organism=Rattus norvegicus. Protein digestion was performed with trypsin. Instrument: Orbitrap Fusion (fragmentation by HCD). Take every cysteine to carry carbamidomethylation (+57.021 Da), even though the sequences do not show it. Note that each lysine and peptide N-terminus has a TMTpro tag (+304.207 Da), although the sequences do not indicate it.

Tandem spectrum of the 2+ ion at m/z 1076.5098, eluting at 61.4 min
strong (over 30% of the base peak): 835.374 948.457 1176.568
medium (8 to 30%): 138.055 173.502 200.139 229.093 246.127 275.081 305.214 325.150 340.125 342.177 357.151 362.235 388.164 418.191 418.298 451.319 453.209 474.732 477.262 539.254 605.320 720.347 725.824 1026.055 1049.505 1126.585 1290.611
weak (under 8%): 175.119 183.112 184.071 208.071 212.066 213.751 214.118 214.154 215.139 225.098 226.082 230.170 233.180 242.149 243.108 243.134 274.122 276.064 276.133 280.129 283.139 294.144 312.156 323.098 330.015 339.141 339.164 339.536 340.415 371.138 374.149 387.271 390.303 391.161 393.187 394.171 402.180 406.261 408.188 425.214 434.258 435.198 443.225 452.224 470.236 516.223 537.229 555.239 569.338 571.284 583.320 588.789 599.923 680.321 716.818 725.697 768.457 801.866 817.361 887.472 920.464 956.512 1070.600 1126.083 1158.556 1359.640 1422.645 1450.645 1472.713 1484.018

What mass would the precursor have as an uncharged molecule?
From (m/z − 1.00728) × 2 we get 2151.005 Da.

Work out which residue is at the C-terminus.
That is threonine (T).

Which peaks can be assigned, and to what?
m/z 362.235: b1 +G
m/z 477.262: b2 +D
m/z 605.320: b3 +Q
m/z 720.347: b4 +D
m/z 835.374: b5 +D
m/z 948.457: b6 +L
m/z 1176.568: b8 +EV
m/z 1290.611: b9 +N
m/z 1450.645: b10 +C
m/z 215.139: y2-H2O
m/z 443.225: y4-H2O
m/z 571.284: y5-H2O
m/z 817.361: b5-H2O
m/z 1158.556: b8-H2O
m/z 920.464: a6
m/z 1422.645: a10
m/z 342.177: NNL internal
m/z 357.151: QNN internal
m/z 374.149: VNC internal
m/z 388.164: NCL internal
m/z 402.180: CLQ internal
m/z 470.236: LQNN internal
m/z 516.223: NCLQ internal
m/z 305.214: tag ion

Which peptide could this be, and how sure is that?
GDQDDLEVNCLQNNLT [99%]

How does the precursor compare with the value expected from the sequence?
Against the calculated m/z of 1076.5110, the error is -1.1 ppm.

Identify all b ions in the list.
b1, b2, b3, b4, b5, b6, b8, b9 and b10.

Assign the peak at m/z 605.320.
mz=605.320; ion=b3; description=the first 3 residues (GDQ), charge 1+